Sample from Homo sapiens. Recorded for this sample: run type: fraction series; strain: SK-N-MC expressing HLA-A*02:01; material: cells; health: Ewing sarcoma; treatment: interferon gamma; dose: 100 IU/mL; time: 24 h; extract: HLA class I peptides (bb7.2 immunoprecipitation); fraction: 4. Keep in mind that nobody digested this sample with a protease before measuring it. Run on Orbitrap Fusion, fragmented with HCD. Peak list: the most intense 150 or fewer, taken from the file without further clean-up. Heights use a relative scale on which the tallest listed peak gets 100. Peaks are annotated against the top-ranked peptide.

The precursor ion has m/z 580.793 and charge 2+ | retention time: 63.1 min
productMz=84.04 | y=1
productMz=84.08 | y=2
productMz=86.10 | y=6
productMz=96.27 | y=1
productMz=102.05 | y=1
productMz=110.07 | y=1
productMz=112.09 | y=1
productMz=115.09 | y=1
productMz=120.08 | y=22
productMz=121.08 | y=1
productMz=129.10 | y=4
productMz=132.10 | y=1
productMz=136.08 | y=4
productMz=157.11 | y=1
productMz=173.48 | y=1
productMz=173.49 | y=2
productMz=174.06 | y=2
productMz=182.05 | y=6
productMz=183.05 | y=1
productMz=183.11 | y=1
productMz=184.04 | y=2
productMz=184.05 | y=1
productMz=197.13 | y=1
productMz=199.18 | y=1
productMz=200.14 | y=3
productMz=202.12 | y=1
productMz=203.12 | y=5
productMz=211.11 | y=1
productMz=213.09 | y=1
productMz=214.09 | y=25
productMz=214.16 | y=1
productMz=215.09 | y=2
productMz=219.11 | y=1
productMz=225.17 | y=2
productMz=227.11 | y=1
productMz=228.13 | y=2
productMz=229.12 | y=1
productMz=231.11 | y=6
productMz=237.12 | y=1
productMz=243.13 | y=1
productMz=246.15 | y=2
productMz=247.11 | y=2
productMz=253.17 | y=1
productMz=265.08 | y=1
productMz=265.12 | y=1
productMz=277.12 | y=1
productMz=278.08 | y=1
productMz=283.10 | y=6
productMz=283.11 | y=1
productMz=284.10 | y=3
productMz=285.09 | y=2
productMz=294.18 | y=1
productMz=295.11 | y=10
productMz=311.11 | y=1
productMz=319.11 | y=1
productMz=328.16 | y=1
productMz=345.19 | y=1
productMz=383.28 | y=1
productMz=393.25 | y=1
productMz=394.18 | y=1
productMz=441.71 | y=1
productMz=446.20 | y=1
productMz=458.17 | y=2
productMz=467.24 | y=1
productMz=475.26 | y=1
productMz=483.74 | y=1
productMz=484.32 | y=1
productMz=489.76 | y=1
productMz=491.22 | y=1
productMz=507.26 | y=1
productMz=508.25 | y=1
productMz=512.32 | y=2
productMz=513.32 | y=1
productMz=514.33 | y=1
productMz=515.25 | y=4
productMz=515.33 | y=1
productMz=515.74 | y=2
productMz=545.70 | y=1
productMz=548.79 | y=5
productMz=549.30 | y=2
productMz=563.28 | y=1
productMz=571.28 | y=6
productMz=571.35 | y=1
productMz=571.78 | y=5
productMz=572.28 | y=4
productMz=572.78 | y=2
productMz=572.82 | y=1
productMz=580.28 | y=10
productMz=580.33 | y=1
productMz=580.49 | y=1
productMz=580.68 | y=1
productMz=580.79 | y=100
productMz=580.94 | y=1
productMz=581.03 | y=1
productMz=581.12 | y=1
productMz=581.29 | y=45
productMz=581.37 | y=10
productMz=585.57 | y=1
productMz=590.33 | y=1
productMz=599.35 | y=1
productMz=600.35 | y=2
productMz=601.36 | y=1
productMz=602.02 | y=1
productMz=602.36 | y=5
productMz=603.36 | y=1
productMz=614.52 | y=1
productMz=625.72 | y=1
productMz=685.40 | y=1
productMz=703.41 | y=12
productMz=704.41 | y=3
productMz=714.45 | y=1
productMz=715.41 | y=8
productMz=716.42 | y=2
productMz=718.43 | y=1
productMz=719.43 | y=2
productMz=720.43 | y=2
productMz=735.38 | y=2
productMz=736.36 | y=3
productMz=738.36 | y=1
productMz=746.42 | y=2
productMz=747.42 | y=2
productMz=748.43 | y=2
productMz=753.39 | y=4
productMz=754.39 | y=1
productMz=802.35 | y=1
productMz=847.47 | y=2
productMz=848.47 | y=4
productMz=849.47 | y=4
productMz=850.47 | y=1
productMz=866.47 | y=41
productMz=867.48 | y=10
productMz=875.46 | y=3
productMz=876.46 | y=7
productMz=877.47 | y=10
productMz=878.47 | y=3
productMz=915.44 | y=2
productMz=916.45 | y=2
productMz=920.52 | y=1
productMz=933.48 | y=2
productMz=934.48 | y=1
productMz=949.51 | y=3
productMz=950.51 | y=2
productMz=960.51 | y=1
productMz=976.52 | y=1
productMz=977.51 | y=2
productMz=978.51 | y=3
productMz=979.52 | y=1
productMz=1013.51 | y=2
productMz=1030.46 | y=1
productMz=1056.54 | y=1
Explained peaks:
- prec^2+, 580.79
- y7, 866.47
- imm. F, 120.08
- y6, 703.41
- y7 13C, 867.48
- b2, 295.11
- imm. L/I, 86.10
- b2-CH4SO, 231.11
- y5, 602.36
- prec-CH4SO^2+, 548.79
- imm. Y, 136.08
- b8^2+, 515.25
- y7-H2O, 848.47
- y7-H2O 13C, 849.47
- y8-CH4SO, 949.51
- y6 13C, 704.41
- b8^2+ 13C, 515.74
- prec-CH4SO^2+ 13C, 549.30
- y8, 1013.51
- b7 13C, 916.45
- y2, 246.15
- b3, 458.17
- b7, 915.44
- y2-H2O, 228.13
- y8-CH4SO 13C, 950.51
- imm. F 13C, 121.08
- y8^2+, 507.26
- y8-CH4SO^2+, 475.26
- y5 13C, 603.36
- YTSR internal, 508.25
- y1, 132.10
- y7-H2O 13C2, 850.47
- y2-NH3, 229.12
- imm. R-NH3, 112.09
- TSR internal, 345.19
- y6-H2O, 685.40
- b6, 802.35
- b3-CH4SO, 394.18
- b6-CH4SO, 738.36
Interpretation: FM(+15.99)YTSRLNL
Probability correct: 99%
Chemical formula: C52H81N13O15S | Monoisotopic mass: 1159.5696 Da | Matched intensity: 50% | Cleavages seen: 7 of 8 | Source protein: B-cell lymphoma 6 protein (BCL6, P41182) | Protein positions: 89-97